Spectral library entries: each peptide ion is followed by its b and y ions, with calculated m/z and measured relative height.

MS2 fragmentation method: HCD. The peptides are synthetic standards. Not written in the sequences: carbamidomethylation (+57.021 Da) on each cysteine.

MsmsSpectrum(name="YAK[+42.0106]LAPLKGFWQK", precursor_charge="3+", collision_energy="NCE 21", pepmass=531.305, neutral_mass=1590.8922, peak_mz=np.array([147.113,235.108,397.221,405.213,502.290,518.297,537.808,589.334,594.350,665.341,679.403,714.922,723.401,793.436,799.471,1003.572]), RelativeIntensity=np.array([0.04,0.16,0.02,0.22,0.21,0.05,0.24,0.10,0.44,0.12,1.00,0.51,0.02,0.03,0.04,0.02]), assignment=["y1","b2","y6++","b3","y8++","b4","y9++","b5","y10++","y5","y11++","y12++","b12++","y6","b7","y8"])

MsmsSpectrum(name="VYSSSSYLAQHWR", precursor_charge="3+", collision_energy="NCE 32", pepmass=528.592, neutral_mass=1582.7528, peak_mz=np.array([175.119,263.139,349.180,361.198,405.722,487.254,498.257,530.770,574.286,617.802,626.316,661.318,697.353,810.437,973.500,1060.532,1147.564]), RelativeIntensity=np.array([0.46,0.35,0.05,0.35,0.12,0.09,0.44,0.15,0.31,0.23,0.35,0.81,1.00,0.55,0.28,0.17,0.15]), assignment=["y1","b2","y5++","y2","y6++","y7++","y3","y8++","y9++","y10++","y4","y11++","y5","y6","y7","y8","y9"])

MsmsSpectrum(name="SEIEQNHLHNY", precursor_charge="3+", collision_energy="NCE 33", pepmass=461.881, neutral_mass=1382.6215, peak_mz=np.array([182.081,217.082,296.124,330.166,342.167,399.188,419.688,433.183,463.217,476.230,527.739,546.267,584.281,587.267,683.326,797.369,838.369,925.427,1054.470]), RelativeIntensity=np.array([0.46,1.00,0.30,0.02,0.04,0.04,0.08,0.48,0.12,0.10,0.31,0.17,0.31,0.04,0.17,0.19,0.03,0.16,0.16]), assignment=["y1","b2","y2","b3","y5++","y6++","b7++","y3","y7++","b8++","y8++","y4","y9++","b5","y5","y6","b7","y7","y8"])

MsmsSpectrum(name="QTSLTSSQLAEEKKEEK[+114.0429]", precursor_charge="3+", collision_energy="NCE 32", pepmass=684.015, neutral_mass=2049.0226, peak_mz=np.array([230.114,261.156,390.198,517.262,552.780,609.322,647.336,716.868,760.384,775.431,810.907,867.449,904.473,910.965,961.489,1033.516,1104.553,1217.637]), RelativeIntensity=np.array([0.18,0.31,0.07,0.07,0.14,0.11,0.21,0.26,0.63,0.17,1.00,0.18,0.22,0.44,0.05,0.26,0.51,0.20]), assignment=["b2","y1","y2","y7++","y8++","y9++","y4","y11++","y12++","y5","y13++","y14++","y6","y15++","y16++","y7","y8","y9"])

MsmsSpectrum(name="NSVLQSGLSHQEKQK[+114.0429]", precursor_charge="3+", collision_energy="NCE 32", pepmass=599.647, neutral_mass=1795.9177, peak_mz=np.array([202.082,261.156,301.151,389.214,414.235,456.238,499.754,517.309,556.296,576.294,584.807,628.323,629.325,646.352,692.352,748.894,774.410,798.429,799.431,841.945,911.469,998.501,1111.585,1168.607,1255.639]), RelativeIntensity=np.array([0.36,0.30,0.45,0.11,0.03,0.10,0.10,0.12,0.05,0.02,0.14,0.65,0.07,0.11,0.33,1.00,0.10,0.30,0.06,0.07,0.14,0.22,0.03,0.08,0.19]), assignment=["b2","y1","b3","y2","b4","y6++","y7++","y3","y8++","b11++","y9++","y10++","b6","y4","y11++","y12++","y5","y13++","b8","y14++","y6","y7","y8","y9","y10"])

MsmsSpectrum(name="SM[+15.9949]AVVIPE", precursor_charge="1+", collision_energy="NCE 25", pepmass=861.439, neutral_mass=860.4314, peak_mz=np.array([235.075,245.113,306.112,358.197,405.180,457.266,504.249,617.333]), RelativeIntensity=np.array([0.04,0.17,0.11,0.11,0.41,0.02,0.89,1.00]), assignment=["b2","y2","b3","y3","b4","y4","b5","b6"])

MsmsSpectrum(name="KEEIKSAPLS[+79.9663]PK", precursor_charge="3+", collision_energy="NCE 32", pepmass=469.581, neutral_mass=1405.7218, peak_mz=np.array([147.113,244.166,258.145,311.154,358.203,387.187,393.721,411.164,442.248,500.271,510.778,524.248,621.301,628.366,639.821,692.338,715.398,779.370,786.436]), RelativeIntensity=np.array([0.52,1.00,0.14,0.81,0.14,0.24,0.17,0.14,0.07,0.45,0.05,0.07,0.81,0.26,0.05,0.21,0.07,0.33,0.07]), assignment=["y1","y2","b2","y5++","b6++","b3","b7++","y3","b8++","b4","y9++","y4","y5","b5","y11++","y6","b6","y7","b7"])

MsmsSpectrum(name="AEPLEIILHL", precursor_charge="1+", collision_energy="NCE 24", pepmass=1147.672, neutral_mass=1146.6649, peak_mz=np.array([269.161,382.245,495.329,540.266,608.413,653.350,737.456,766.435,879.519,947.592,1016.578]), RelativeIntensity=np.array([0.17,0.19,0.22,0.08,0.14,0.26,0.04,0.58,0.89,0.34,1.00]), assignment=["y2","y3","y4","b5","y5","b6","y6","b7","b8","y8","b9"])